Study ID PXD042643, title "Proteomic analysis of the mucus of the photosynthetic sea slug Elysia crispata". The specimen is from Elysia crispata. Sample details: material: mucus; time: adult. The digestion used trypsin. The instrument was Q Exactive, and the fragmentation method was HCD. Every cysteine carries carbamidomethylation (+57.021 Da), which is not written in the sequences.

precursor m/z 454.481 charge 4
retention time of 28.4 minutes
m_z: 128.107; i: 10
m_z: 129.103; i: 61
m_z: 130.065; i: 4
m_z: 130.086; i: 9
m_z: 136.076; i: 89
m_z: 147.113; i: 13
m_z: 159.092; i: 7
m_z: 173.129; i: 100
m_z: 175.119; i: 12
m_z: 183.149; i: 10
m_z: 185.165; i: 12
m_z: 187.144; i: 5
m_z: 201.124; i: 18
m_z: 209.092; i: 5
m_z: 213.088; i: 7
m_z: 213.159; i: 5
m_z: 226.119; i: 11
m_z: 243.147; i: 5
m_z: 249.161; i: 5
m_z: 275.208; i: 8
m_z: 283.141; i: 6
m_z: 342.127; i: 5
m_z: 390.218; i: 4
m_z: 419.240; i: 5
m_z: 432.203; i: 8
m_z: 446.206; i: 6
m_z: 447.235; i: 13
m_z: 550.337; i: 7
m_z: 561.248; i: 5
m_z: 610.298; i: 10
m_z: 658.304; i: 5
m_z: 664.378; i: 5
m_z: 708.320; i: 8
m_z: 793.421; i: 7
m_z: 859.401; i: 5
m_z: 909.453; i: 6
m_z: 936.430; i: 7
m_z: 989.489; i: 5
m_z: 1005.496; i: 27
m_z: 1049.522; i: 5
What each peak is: 147.113 y1, 275.208 y2, 550.337 y4, 664.378 y5, 793.421 y6, 1005.496 y8, 201.124 b2, 129.103 y1-H2O, 130.086 y1-NH3, 173.129 a2, 213.088 int PD, 243.147 int NK, 342.127 int PDE, 447.235 int GNKF, 136.076 imm Y
Peptide call: SIYGNKFPDENFQKK 99%
Mods: none
Calculated monoisotopic mass: 1813.8999 Da
Intensity explained: 69%
Protein: Peptidyl-prolyl cis-trans isomerase (RRG08_013707, A0AAE0YYD1)
Residues whose order the peaks leave open: S1-I2, Y3-F7, P8-D9, F12-Q13